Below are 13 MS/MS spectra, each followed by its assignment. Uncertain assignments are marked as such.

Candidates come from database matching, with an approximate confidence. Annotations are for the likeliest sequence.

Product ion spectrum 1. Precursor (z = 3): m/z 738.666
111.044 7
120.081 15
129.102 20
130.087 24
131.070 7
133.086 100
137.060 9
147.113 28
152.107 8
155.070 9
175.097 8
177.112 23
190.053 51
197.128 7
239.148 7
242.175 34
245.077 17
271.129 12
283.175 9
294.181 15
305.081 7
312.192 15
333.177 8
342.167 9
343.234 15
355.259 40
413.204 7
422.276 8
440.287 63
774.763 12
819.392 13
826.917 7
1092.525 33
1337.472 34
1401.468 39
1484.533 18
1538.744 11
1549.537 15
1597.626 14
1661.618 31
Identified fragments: 147.113 y(1) +K | 343.234 y(3) +PV | 440.287 y(4) +P | 1401.468 b(12) | 1661.618 b(14) +FL | 129.102 y(1)-H2O | 130.087 y(1)-NH3 | 422.276 y(4)-H2O | 1337.472 b(12)-CH4SO | 1597.626 b(14)-CH4SO | 294.181 PPV internal | 120.081 Imm-F
Putative peptide: M(+15.99)DEELGGLT(+79.97)EDDFLLPPVK
Estimated confidence: uncertain
Neutral mass: 2212.976 Da

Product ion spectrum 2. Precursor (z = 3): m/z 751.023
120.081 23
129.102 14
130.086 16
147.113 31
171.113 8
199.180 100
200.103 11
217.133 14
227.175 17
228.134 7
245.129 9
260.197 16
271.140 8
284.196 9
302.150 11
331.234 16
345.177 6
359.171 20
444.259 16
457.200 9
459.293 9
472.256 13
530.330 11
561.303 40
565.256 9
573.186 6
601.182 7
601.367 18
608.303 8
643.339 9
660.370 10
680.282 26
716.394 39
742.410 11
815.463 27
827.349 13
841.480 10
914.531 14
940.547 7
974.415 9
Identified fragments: 147.113 y(1) +K | 260.197 y(2) +I | 331.234 y(3) +A | 459.293 y(4) +Q | 530.330 y(5) +A | 601.367 y(6) +A | 716.394 y(7) +D | 815.463 y(8) +V | 914.531 y(9) +V | 227.175 b(2) +LI | 284.196 b(3) +G | 565.256 b(6) +AD(+23.96)A | 680.282 b(7) +D | 827.349 b(8) +F | 974.415 b(9) +F | 129.102 y(1)-H2O | 130.086 y(1)-NH3 | 199.180 a(2) | 171.113 IG internal | 200.103 AQ internal | 271.140 AAQ internal | 120.081 Imm-F
Putative peptide: LIGADADFFSEM(+15.99)VVDAAQAIK plus an aluminium ion in place of three protons (+23.958 Da), site not determined
Estimated confidence: probable
Species: Spodoptera frugiperda | Neutral mass: 2250.047 Da

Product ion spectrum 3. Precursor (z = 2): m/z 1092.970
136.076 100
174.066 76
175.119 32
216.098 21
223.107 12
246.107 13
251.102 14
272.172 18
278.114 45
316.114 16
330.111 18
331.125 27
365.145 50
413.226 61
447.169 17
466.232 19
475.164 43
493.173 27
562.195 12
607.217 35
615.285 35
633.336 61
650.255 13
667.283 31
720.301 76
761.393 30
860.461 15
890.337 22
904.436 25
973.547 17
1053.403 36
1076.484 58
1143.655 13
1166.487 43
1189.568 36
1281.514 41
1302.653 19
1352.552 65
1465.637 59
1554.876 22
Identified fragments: 175.119 y(1) +R | 413.226 y(3) +HT | 615.285 y(5) +SD | 890.337 y(7) +C(+57.02)D | 1053.403 y(8) +Y | 1166.487 y(9) +L | 1281.514 y(10) +D | 1352.552 y(11) +A | 1465.637 y(12) +L | 330.111 b(3) +C(+39.99)VS | 493.173 b(4) +Y | 607.217 b(5) +N | 720.301 b(6) +I | 475.164 b(4)-H2O | 223.107 SY-CO internal | 251.102 SY internal | 278.114 YN internal | 365.145 SYN internal | 136.076 Imm-Y
Putative peptide: C(+39.99)VSYNILADLYC(+57.02)DSDHTR
Estimated confidence: favoured
Neutral mass: 2183.925 Da

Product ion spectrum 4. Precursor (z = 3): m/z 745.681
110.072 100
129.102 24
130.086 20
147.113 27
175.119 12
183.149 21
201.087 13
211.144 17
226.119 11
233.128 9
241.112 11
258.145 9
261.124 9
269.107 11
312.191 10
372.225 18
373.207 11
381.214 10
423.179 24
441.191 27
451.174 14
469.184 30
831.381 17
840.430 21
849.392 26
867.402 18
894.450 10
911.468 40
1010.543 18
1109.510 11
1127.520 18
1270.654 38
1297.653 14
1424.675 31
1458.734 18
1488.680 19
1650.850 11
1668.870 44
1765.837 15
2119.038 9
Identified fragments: 147.113 y(1) +K | 372.225 y(3) +PQ | 201.087 b(2) +EA | 469.184 b(4) +MH | 867.402 b(8) | 1127.520 b(10) +PY | 129.102 y(1)-H2O | 130.086 y(1)-NH3 | 258.145 y(2)-NH3 | 840.430 y(8)-H3PO4 | 911.468 y(9)-H3PO4 | 1010.543 y(10)-H3PO4 | 1270.654 y(12)-H3PO4 | 1458.734 y(14)-H3PO4 | 1668.870 y(16)-H3PO4 | 451.174 b(4)-H2O | 849.392 b(8)-H2O | 1109.510 b(10)-H2O | 1765.837 b(17)-H3PO4 | 441.191 a(4) | 183.149 PL-CO internal | 211.144 PL internal | 226.119 PQ internal | 233.128 PY-CO internal | 241.112 MH-CO internal | 261.124 PY internal | 269.107 MH internal | 312.191 PLT internal | 110.072 Imm-H
Putative peptide: EAMHPLTSPYVAGDRAS(+79.97)PQK
Estimated confidence: probable
Neutral mass: 2234.021 Da

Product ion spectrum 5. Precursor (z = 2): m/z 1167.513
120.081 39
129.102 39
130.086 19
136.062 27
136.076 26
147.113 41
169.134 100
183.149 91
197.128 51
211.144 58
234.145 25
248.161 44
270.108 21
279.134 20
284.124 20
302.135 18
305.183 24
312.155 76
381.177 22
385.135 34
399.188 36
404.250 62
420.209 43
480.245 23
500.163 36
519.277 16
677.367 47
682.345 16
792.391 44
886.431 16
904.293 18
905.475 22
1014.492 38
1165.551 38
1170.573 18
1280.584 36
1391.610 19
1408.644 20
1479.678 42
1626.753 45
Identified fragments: 147.113 y(1) +K | 234.145 y(2) +S | 305.183 y(3) +A | 420.209 y(4) +D | 519.277 y(5) +V | 682.345 y(6) +Y | 886.431 y(8) +GF | 1014.492 y(10) +GA | 1170.573 y(12) +GV | 211.144 b(2) +IP | 129.102 y(1)-H2O | 130.086 y(1)-NH3 | 183.149 a(2) | 270.108 PGD internal | 385.135 PGDD internal | 500.163 PGDDD internal | 120.081 Imm-F | 136.076 Imm-Y
Putative peptide: IPGDDDSW(+15.99)DFGVGAGFYVDASK
Estimated confidence: outside chance
Runners-up: IP(+15.99)GDDDSWDFGVGAGFYVDASK (outside chance)
Neutral mass: 2333.011 Da

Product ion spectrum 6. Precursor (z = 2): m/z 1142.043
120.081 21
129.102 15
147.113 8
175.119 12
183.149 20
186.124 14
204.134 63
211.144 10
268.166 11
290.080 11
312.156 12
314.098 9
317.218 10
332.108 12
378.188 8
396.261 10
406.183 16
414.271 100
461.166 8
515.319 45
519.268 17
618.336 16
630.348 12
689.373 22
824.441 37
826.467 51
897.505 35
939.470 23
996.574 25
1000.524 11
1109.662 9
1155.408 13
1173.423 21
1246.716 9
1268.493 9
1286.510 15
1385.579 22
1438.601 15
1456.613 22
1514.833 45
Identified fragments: 147.113 y(1) +K | 204.134 y(2) +G | 317.218 y(3) +I | 414.271 y(4) +P | 515.319 y(5) +T | 630.348 y(6) +D | 826.467 y(8) +PV | 897.505 y(9) +A | 996.574 y(10) +V | 1109.662 y(11) +I | 1246.716 y(12) +H | 1514.833 y(15) +PGN | 332.108 b(3) +ESD | 1173.423 b(10) | 1286.510 b(11) +I | 1385.579 b(12) +V | 1456.613 b(13) +A | 129.102 y(1)-H2O | 186.124 y(2)-H2O | 396.261 y(4)-H2O | 314.098 b(3)-H2O | 461.166 b(4)-H2O | 1155.408 b(10)-H2O | 1268.493 b(11)-H2O | 1438.601 b(13)-H2O | 183.149 PI-CO internal | 211.144 PI internal | 268.166 VAP internal | 290.080 C(+57.02)E internal | 312.156 PVD internal | 406.183 PGNH internal | 519.268 PGNHI internal | 618.336 PGNHIV internal | 120.081 Imm-F
Putative peptide: ESDFC(+57.02)EPGNHIVAPVDTPIGK at M+1
Estimated confidence: secure
Neutral mass: 2282.071 Da (M+1 peak)

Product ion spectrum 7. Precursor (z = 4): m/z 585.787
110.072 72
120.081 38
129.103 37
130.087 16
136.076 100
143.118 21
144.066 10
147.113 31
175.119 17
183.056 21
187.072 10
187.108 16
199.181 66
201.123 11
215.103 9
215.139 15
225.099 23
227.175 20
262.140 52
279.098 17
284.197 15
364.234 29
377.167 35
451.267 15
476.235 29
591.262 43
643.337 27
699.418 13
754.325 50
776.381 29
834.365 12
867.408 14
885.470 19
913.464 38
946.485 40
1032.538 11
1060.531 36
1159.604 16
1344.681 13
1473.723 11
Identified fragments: 147.113 y(1) +K | 262.140 y(2) +D | 377.167 y(3) +D | 476.235 y(4) +V | 591.262 y(5) +D | 754.325 y(6) +Y | 867.408 y(7) +I | 227.175 b(2) +LL | 364.234 b(3) +H | 451.267 b(4) +S | 913.464 b(9) | 1060.531 b(10) +F | 1159.604 b(11) +V | 1344.681 b(13) +QG | 1473.723 b(14) +E | 129.103 y(1)-H2O | 130.087 y(1)-NH3 | 199.181 a(2) | 885.470 a(9) | 1032.538 a(10) | 187.072 GE internal | 187.108 DV-CO internal | 215.103 DV internal | 225.099 HS internal | 279.098 YD internal | 110.072 Imm-H | 120.081 Imm-F | 136.076 Imm-Y
Putative peptide: LLHSPGNGHFVQGEIYDVDDK
Estimated confidence: secure
Neutral mass: 2339.119 Da

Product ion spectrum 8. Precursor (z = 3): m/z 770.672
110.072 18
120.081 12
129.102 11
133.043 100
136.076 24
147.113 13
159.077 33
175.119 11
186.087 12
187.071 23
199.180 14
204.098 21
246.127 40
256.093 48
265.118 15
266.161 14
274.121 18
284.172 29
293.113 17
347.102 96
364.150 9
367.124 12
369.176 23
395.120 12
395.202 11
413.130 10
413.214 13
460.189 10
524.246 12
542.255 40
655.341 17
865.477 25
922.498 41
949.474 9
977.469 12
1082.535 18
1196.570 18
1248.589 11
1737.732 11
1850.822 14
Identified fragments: 147.113 y(1) +K | 284.172 y(2) +H | 413.214 y(3) +E | 542.255 y(4) +E | 655.341 y(5) +I | 865.477 y(7) +PL | 922.498 y(8) +G | 1082.535 y(9) +C(+57.02) | 1196.570 y(10) +N | 1737.732 y(15) | 1850.822 y(16) +I | 187.071 b(2) +DA | 347.102 b(3) +C(+57.02) | 460.189 b(4) +I | 129.102 y(1)-H2O | 266.161 y(2)-H2O | 395.202 y(3)-H2O | 524.246 y(4)-H2O | 159.077 a(2) | 246.127 C(+57.02)I-CO internal | 274.121 C(+57.02)I internal | 413.130 EN(-17.03)GE internal | 110.072 Imm-H | 133.043 Imm-C(cam)
Putative peptide: DAC(+57.02)IIEN(-17.03)GEENC(+57.02)GPLIEEHK
Estimated confidence: favoured
Neutral mass: 2308.994 Da

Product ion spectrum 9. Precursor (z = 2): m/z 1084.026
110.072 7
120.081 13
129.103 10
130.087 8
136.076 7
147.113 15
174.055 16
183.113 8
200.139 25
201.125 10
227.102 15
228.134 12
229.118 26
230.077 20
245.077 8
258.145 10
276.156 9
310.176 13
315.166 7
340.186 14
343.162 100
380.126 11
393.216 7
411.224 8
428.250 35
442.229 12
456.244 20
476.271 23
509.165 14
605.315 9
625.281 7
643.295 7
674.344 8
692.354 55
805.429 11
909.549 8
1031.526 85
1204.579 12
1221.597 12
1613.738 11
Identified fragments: 147.113 y(1) +K | 276.156 y(2) +E | 476.271 y(4) +SI | 605.315 y(5) +E | 805.429 y(7) +IS | 1031.526 y(9) +PE | 1221.597 y(10) +W(+3.99) | 229.118 b(2) +LD | 343.162 b(3) +N | 456.244 b(4) +I | 129.103 y(1)-H2O | 130.087 y(1)-NH3 | 258.145 y(2)-H2O | 1204.579 y(10)-NH3 | 201.125 a(2) | 315.166 a(3) | 428.250 a(4) | 200.139 NI-CO internal | 227.102 PE internal | 228.134 NI internal | 230.077 DN internal | 245.077 DE internal | 340.186 PEI internal | 442.229 DNIV internal | 643.295 PEISES internal | 120.081 Imm-F
Putative peptide: LDNIVDEFW(+3.99)PEISESIEK
Estimated confidence: probable
Species: Spodoptera frugiperda | Neutral mass: 2166.037 Da

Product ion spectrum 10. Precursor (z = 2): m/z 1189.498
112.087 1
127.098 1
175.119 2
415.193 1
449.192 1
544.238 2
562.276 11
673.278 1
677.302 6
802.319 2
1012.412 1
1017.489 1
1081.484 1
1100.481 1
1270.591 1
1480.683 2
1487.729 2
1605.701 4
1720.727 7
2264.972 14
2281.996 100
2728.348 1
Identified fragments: 562.276 y(6) | 677.302 y(7) +D | 1012.412 y(10) +YGD
Putative peptide: HSELDPSDKHSMYGDDAATDGK at M+2
Estimated confidence: uncertain
Neutral mass: 2376.981 Da (M+2 peak)

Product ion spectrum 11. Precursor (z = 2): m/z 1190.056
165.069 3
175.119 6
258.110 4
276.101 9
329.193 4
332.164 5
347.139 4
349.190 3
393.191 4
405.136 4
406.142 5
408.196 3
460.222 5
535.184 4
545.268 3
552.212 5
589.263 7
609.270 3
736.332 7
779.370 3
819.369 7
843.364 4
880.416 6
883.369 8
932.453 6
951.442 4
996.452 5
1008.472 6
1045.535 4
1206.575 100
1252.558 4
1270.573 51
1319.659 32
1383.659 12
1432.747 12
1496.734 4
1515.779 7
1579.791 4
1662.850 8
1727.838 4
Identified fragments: 175.119 y(1) +R | 393.191 y(3) +AM(+15.99) | 609.270 y(5) +SE | 843.364 y(7) +SF | 1270.573 y(12) | 1383.659 y(13) +L | 1496.734 y(14) +I | 883.369 b(7) | 996.452 b(8) +I | 329.193 y(3)-CH4SO | 545.268 y(5)-CH4SO | 779.370 y(7)-CH4SO | 880.416 y(8)-CH4SO | 1008.472 y(10)-CH4SO | 1206.575 y(12)-CH4SO | 1252.558 y(12)-H2O | 1319.659 y(13)-CH4SO | 1432.747 y(14)-CH4SO | 258.110 QE internal
Putative peptide: LAMQEFM(+31.99)ILPTGATSFSEAM(+15.99)R
Estimated confidence: outside chance
Runners-up: LAM(+31.99)QEFMILPTGATSFSEAM(+15.99)R (outside chance)
Neutral mass: 2378.097 Da

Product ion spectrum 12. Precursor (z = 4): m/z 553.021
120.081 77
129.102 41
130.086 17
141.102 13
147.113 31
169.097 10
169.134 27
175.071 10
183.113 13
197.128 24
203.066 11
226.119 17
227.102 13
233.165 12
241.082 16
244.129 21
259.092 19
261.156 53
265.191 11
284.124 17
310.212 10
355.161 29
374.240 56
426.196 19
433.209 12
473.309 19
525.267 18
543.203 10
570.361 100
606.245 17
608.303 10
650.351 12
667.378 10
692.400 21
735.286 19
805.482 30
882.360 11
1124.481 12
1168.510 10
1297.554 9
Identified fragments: 147.113 y(1) +K | 261.156 y(2) +N | 374.240 y(3) +L | 473.309 y(4) +V | 570.361 y(5) +P | 169.097 b(2) +AP | 426.196 b(4) +EQ | 525.267 b(5) +V | 1168.510 b(10) | 1297.554 b(11) +E | 129.102 y(1)-H2O | 130.086 y(1)-NH3 | 244.129 y(2)-NH3 | 667.378 y(6)-NH3 | 608.303 b(6)-H2O | 141.102 a(2) | 169.134 PV-CO internal | 197.128 PV internal | 227.102 PE internal | 241.082 EE-H2O internal | 259.092 EE internal | 310.212 PVL internal | 355.161 PEQ internal | 543.203 E(+23.96)FIE internal | 120.081 Imm-F
Putative peptide: APEQVTEFIEEEVNPVLNK + an aluminium ion in place of three protons (+23.958 Da) (site open)
Estimated confidence: probable
Neutral mass: 2208.055 Da

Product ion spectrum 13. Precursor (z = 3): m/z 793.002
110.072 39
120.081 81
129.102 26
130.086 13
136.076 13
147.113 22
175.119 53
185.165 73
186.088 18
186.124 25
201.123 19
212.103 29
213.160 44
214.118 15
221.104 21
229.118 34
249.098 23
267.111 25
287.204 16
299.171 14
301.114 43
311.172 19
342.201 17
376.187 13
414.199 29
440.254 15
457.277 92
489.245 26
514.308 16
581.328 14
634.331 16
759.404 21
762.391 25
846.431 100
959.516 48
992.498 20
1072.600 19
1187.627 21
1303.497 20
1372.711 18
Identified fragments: 175.119 y(1) +R | 634.331 y(4) +QW(+31.99)I | 762.391 y(5) +Q | 267.111 b(2) +EH | 489.245 y(3)-NH3 | 992.498 y(7)-CH4SO | 249.098 b(2)-H2O | 1303.497 b(10)-H2O | 110.072 Imm-H | 120.081 Imm-F | 136.076 Imm-Y
Putative peptide: EHDYRDENFDFM(+15.99)QQW(+31.99)IR
Estimated confidence: uncertain
Neutral mass: 2375.984 Da

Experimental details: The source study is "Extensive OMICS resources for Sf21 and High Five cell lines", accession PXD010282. The study covers Spodoptera frugiperda and Trichoplusia ni. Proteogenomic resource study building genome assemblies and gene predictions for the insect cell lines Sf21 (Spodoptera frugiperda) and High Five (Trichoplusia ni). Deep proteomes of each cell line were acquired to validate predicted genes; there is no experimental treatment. Protease: trypsin. Fragment m/z values are singly charged equivalents where a charge could be assigned, and as recorded otherwise.